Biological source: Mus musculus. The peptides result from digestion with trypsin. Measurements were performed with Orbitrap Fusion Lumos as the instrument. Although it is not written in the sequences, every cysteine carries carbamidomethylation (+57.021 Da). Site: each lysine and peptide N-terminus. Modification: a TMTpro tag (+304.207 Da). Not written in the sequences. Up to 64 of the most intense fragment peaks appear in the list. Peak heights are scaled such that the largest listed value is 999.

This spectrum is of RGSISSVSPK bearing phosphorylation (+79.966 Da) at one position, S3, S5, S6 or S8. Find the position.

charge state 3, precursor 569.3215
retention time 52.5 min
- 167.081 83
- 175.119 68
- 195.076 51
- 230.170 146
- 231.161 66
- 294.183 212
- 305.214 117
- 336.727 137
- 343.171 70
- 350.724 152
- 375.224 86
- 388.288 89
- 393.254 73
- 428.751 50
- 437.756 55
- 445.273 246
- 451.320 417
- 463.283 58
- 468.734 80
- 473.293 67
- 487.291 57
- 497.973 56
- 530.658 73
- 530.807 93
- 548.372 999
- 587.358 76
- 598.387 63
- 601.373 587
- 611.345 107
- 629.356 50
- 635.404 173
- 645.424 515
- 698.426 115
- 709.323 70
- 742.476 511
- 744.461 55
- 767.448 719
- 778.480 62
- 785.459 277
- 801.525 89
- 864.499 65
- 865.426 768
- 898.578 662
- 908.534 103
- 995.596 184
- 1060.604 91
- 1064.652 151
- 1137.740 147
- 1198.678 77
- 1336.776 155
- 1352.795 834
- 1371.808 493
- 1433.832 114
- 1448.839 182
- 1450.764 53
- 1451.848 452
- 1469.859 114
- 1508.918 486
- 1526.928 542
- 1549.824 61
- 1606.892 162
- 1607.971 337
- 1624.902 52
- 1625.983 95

S3, not S5, is consistent with b_3^2+ at 343.171 and y_6 at 908.534. With the modification on S3 there is a fit to b_3^2+ at 343.171 and y_6 at 908.534; with it on S6 there is not. The observation of b_3^2+ at 343.171, y_3 at 635.404 and y_6 at 908.534 is consistent with S3 and inconsistent with S8. RGS[+79.9663]ISSVSPK, modified at S3.

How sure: very strong, 99%
Ion assignments: 231.161 -> b_1^2+, 294.183 -> b_3-H3PO4^2+, 305.214 -> whole tag, 343.171 -> b_3^2+, 350.724 -> b_4-H3PO4^2+, 437.756 -> b_6-H3PO4^2+, 451.320 -> y_1, 487.291 -> b_7-H3PO4^2+, 530.807 -> b_8-H3PO4^2+, 548.372 -> y_2, 587.358 -> b_3-H3PO4, 635.404 -> y_3, 908.534 -> y_6, 1060.604 -> b_8-H3PO4